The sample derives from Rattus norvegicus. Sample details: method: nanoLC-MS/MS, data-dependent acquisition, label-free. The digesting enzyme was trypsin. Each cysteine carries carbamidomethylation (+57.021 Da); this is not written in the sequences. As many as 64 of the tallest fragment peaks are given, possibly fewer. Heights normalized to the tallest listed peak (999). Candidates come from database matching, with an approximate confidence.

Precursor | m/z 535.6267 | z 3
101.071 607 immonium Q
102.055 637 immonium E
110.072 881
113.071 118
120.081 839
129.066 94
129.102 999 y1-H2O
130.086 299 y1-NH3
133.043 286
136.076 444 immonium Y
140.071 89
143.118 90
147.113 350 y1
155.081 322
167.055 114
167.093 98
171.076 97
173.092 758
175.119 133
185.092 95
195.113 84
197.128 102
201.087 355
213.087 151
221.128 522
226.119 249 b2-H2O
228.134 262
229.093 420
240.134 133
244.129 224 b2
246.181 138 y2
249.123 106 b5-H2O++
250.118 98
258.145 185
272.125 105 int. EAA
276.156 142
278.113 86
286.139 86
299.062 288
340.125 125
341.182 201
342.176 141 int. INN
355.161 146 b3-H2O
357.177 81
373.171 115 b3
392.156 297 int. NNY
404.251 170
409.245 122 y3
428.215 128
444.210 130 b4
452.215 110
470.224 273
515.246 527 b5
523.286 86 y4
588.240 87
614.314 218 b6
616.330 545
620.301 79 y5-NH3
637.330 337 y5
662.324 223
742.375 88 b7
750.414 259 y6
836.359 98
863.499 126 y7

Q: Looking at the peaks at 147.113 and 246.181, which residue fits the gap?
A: Peak-to-peak difference 99.068; matches valine (V), residue mass 99.068.

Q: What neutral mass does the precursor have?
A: 1603.858 Da, calculated as (m/z − 1.00728) × 3.

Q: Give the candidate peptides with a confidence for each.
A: DKEAAVQLINNYVK - 99%

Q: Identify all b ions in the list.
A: b2, b3, b4, b5, b6 and b7.

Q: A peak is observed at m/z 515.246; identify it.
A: m/z 515.246, ion b5, the first 5 residues (DKEAA), charge 1+.

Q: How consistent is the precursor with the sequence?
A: The calculated m/z comes out at 535.6263, for an error of +0.8 ppm.